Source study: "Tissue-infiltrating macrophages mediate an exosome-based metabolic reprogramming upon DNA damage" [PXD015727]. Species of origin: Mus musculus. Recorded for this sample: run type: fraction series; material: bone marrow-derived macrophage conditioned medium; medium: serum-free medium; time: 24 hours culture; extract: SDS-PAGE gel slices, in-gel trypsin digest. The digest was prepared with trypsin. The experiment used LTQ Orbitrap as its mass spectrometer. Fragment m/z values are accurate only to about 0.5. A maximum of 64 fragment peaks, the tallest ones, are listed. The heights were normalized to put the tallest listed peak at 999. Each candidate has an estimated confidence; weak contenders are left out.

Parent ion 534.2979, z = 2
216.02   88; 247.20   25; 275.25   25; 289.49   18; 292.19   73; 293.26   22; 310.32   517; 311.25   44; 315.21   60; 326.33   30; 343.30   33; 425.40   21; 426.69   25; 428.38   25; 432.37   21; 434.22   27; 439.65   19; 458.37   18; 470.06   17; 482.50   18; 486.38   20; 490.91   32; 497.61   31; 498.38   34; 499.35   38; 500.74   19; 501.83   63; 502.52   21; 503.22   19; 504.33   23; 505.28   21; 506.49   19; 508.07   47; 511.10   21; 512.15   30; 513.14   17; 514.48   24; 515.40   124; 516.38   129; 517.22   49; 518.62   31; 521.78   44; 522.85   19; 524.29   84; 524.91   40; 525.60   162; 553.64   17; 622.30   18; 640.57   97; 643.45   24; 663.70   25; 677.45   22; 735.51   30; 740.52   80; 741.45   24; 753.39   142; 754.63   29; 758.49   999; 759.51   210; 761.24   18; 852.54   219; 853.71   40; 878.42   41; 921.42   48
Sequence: SQVLSKDYK 99%
Chemical formula: C47H78N12O16; Intensity explained: 69%; Bonds covered: 7 of 8; Protein match: Phosphatidylinositol transfer protein alpha isoform (Pitpna, P53810); Position in protein: 148-156
Explained peaks: 310.32 y2, 425.40 y3, 640.57 y5, 753.39 y6, 852.54 y7, 216.02 b2, 315.21 b3, 428.38 b4, 515.40 b5, 643.45 b6, 758.49 b7, 921.42 b8, 292.19 y2-H2O, 735.51 y6-H2O, 498.38 b5-NH3, 740.52 b7-H2O, 525.60 precursor-H2O++, 759.51 b7 iso1, 853.71 y7 iso1